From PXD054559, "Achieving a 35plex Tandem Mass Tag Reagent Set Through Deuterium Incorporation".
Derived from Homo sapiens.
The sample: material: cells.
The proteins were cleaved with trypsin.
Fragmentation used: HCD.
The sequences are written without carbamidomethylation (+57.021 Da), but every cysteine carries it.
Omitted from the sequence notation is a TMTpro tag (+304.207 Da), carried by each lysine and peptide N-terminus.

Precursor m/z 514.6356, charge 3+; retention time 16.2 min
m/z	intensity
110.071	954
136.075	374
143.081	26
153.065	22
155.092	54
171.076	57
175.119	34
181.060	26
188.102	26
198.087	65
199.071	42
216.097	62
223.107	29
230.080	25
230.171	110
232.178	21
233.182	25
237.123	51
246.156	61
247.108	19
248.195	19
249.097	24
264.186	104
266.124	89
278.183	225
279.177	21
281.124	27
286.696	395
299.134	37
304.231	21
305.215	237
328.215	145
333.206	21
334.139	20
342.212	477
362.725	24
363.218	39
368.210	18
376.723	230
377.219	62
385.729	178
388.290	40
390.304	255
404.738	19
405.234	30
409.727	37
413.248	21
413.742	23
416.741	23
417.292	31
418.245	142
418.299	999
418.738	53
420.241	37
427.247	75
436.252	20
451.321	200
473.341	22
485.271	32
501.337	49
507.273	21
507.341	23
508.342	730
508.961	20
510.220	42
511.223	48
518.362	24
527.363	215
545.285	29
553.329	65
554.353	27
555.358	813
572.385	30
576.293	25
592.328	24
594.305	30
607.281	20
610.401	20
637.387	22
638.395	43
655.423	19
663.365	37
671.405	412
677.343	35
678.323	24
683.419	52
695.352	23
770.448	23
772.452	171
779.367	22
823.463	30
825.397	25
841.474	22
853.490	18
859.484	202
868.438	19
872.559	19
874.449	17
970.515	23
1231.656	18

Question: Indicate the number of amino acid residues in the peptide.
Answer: Peptide length = 8 residues.

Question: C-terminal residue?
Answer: It is lysine (K).

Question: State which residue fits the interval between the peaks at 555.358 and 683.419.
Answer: Here the gap is 128.061, a match for glutamine (Q) with its residue mass of 128.059.

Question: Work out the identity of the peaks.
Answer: 451.321 [y1]; 508.342 [y2]; 671.405 [y3]; 772.452 [y4]; 859.484 [y5]; 418.299 [b1]; 555.358 [b2]; 278.183 [b2++]; 683.419 [b3]; 342.212 [b3++]; 770.448 [b4]; 385.729 [b4++]; 436.252 [b5++]; 841.474 [y5-H2O]; 970.515 [y6-NH3]; 485.271 [y6-H2O++]; 333.206 [b3-H2O++]; 376.723 [b4-H2O++]; 377.219 [b4-NH3++]; 853.490 [b5-H2O]; 427.247 [b5-H2O++]; 390.304 [a1]; 527.363 [a2]; 655.423 [a3]; 508.961 [p-NH3+++]; 188.102 [internal-QS-CO]; 198.087 [internal-QS-H2O]; 216.097 [internal-QS]; 266.124 [internal-HQ]; 110.071 [imm H]; 136.075 [imm Y]; 305.215 [whole tag]

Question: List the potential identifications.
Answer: IHQSTYGK (99%)